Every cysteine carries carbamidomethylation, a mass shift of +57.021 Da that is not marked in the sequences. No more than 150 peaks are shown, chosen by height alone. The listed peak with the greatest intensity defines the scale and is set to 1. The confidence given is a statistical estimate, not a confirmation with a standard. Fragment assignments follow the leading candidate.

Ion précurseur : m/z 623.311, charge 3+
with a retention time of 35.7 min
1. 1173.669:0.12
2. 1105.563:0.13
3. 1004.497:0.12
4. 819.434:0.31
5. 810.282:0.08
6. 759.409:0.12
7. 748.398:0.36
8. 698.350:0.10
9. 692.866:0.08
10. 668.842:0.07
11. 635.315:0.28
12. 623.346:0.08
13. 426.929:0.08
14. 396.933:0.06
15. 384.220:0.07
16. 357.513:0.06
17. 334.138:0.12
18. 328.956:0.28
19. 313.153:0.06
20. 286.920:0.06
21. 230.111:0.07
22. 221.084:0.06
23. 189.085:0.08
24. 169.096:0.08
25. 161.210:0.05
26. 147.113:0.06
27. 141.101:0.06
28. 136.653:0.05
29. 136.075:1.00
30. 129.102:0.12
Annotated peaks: 147.11 y1; 635.32 y5; 748.40 y6; 819.43 y7; 1105.56 y10; 189.09 b2; 129.10 y1-H2O; 334.14 b3-H2O; 141.10 int. PA-CO; 169.10 int. PA; 313.15 int. PASG; 136.08 imm(Y)
Peptide matches: {"TSYPASGVTNAAIYTHSK": "highly likely"}
Calculated mass: 1866.9112 Da; Neutral mass: 1866.911 Da

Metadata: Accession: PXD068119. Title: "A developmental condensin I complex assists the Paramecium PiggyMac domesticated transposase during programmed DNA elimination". organism=Paramecium tetraurelia. Enzyme used for proteolysis: trypsin. MS instrument: timsTOF Pro 2.